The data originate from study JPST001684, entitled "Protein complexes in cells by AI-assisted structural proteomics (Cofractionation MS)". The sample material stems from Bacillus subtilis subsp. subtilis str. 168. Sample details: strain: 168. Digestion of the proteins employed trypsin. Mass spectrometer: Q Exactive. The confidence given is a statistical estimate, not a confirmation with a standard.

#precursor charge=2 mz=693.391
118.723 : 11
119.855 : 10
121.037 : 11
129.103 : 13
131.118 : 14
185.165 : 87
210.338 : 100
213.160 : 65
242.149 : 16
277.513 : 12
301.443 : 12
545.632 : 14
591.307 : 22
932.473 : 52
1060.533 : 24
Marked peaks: a2 at 185.165, b2 at 213.160, internal LQ at 242.149, y5 at 591.307, y9 at 932.473, y10 at 1060.533
Proposed peptides:
* LVLQGGNIISESR, 0.90
Modifications: none
Elemental formula: C59H104N18O20
Intensity explained: 57%
Source protein: DNA mismatch repair protein MutL (mutL, P49850)
Position in protein: 123-135
Observed mass: 1384.767 Da